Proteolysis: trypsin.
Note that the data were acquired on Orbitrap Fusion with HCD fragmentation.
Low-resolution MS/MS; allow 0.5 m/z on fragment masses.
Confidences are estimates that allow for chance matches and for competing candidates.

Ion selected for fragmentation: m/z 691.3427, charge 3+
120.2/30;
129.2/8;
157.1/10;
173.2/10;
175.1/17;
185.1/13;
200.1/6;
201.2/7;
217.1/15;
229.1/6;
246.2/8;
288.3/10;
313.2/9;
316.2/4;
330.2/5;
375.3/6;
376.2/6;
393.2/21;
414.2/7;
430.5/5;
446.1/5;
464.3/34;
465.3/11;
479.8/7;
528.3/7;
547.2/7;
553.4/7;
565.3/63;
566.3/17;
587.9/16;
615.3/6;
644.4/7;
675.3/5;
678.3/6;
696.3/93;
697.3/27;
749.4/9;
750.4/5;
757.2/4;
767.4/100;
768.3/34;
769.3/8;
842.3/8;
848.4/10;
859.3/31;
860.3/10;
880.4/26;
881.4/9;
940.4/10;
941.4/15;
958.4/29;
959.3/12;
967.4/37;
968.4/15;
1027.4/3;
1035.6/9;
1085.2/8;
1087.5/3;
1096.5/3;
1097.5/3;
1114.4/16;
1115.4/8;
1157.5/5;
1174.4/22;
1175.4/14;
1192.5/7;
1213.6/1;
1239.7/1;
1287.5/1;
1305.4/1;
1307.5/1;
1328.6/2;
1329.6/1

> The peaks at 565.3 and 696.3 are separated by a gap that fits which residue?
It works out to 131.0, which fits methionine (M) (residue mass 131.0).

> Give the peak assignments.
y(1) +R (175.1); y(2) +A (246.2); y(3) +F (393.2); y(4) +A (464.3); y(5) +T (565.3); y(6) +M (696.3); y(7) +A (767.4); y(8) +L (880.4); y(9) +S (967.4); y(10) +F (1114.4); y(11) +V (1213.6); y(12) +D (1328.6); b(2) +LA (185.1); b(3) +Q (313.2); b(4) +T (414.2); b(5) +N (528.3); b(6) +S (615.3); b(8) +ED (859.3); b(9) +V (958.4); b(9)²⁺ (479.8); b(10)²⁺ +F (553.4); b(11) +S (1192.5); y(2)-NH3 (229.1); y(3)-NH3 (376.2); y(4)-H2O (446.1); y(5)-H2O (547.2); y(6)-H2O (678.3); y(7)-H2O (749.4); y(10)-H2O (1096.5); y(10)-NH3 (1097.5); b(8)-NH3 (842.3); b(10)-H2O (1087.5); b(11)-H2O (1174.4); b(11)-H2O²⁺ (587.9); b(12)-H2O (1287.5); b(12)-H2O²⁺ (644.4); a(2) or y(1)-H2O (157.1); b(9)-H2O or b(18)-H2O²⁺ (940.4); immonium F (120.2); y(4) isotope (465.3); y(5) isotope (566.3); y(6) isotope (697.3); y(7) isotope (768.3); b(8) isotope (860.3); y(8) isotope (881.4); b(9) isotope (959.3); y(9) isotope (968.4); y(10) isotope (1115.4); b(11)-H2O isotope (1175.4); y(12) isotope (1329.6)

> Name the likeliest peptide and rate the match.
1. LAQTNSEDVFSLAMTAFAR [99%]

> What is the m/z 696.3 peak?
Ion: y(6). m/z: 696.3. Corresponds to the last 6 residues (MTAFAR), charge 1+.

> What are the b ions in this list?
b2, b3, b4, b5, b6, b8, b9, b10 and b11.